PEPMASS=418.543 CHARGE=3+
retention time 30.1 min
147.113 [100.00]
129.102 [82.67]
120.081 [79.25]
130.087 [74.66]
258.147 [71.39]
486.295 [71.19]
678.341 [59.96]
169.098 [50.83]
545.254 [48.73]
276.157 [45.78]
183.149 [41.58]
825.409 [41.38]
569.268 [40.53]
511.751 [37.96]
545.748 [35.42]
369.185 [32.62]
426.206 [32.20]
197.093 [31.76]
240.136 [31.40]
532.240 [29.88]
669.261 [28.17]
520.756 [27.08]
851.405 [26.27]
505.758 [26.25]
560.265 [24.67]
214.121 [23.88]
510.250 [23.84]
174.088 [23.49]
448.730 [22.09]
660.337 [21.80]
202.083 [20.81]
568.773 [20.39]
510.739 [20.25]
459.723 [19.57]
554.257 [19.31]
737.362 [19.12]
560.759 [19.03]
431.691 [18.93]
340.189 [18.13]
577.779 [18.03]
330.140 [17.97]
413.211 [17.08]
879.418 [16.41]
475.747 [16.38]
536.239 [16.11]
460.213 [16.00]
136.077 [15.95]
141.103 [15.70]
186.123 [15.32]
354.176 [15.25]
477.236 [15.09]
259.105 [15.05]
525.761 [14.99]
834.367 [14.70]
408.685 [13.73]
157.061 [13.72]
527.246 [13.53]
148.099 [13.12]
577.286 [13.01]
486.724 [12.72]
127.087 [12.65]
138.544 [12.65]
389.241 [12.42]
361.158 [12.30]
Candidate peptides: no confident match

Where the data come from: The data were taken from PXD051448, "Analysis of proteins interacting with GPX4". Biological source: Homo sapiens. Conditions of this sample: strain: HEK293T; material: cell lysate; genotype: empty vector; extract: anti-Flag immunoprecipitation. The protease used was trypsin. These are HCD spectra acquired on LTQ Orbitrap.